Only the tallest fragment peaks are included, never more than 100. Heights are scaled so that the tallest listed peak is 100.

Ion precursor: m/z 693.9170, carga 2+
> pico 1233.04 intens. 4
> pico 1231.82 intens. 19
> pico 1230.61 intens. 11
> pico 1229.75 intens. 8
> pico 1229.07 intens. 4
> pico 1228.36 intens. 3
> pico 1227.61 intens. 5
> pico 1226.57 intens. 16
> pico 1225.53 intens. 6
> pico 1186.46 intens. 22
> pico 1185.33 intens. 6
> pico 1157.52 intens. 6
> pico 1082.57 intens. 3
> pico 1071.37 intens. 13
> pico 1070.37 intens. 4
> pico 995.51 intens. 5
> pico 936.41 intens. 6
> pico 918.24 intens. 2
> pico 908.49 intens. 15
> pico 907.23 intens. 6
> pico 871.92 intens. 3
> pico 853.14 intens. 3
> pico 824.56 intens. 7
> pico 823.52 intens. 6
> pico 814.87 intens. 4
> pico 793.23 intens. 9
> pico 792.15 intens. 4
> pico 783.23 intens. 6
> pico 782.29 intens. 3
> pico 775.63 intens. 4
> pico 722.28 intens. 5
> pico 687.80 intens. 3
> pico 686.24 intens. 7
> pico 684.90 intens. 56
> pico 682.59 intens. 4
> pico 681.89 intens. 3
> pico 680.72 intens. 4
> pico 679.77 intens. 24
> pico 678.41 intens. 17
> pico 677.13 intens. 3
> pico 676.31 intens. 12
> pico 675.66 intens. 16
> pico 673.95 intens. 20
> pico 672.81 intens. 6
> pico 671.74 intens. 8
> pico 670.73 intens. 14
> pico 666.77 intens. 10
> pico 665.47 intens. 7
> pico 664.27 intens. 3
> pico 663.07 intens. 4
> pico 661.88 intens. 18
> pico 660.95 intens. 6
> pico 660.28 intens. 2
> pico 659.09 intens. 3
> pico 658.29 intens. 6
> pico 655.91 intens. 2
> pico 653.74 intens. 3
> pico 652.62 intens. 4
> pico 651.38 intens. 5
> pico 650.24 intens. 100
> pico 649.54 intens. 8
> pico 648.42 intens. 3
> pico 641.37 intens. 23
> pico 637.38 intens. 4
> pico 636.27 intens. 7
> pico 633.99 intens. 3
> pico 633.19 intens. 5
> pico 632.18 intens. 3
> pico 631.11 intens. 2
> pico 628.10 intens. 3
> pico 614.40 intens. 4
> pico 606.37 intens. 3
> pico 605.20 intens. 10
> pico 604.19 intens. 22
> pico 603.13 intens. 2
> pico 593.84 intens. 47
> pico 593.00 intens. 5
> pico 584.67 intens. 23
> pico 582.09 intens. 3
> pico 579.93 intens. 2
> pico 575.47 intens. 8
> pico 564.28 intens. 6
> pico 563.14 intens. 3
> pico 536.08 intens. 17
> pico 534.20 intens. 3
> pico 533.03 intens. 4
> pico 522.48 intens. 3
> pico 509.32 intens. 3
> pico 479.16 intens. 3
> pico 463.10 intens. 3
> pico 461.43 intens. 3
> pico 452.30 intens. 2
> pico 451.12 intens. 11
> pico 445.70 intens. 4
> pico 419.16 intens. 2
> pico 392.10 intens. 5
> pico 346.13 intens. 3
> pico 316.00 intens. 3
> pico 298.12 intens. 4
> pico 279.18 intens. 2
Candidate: [TMTpro]-SAMQTLK[TMTpro]
Estimated probability: 90%
Runners-up: none found
Molecular formula: C48[13C]14H109N11[15N]4O17S | Explained intensity: 18% | Bond coverage: 6 of 6 | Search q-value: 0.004 | From protein: Integrin alpha-4 (ITGA4, P13612) | Location: 868-874 | Protein's organism: Homo sapiens | Observed mass: 1385.819 Da
Annotated peaks:
392.10: b1
451.12: y1
452.30: y1 isotope
463.10: b2
564.28: y2
593.84: b3
684.90: prec-H2O++
722.28: b4
793.23: y4
918.24: b6-H2O
936.41: b6
995.51: y6

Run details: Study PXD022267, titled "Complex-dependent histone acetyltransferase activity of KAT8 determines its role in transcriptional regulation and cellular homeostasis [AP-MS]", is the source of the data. The specimen is from Homo sapiens. The digesting enzyme was trypsin. The instrument in this experiment was Orbitrap Fusion Lumos; ions were fragmented by CID. Fragments were measured at unit resolution, so match them within 0.5 m/z.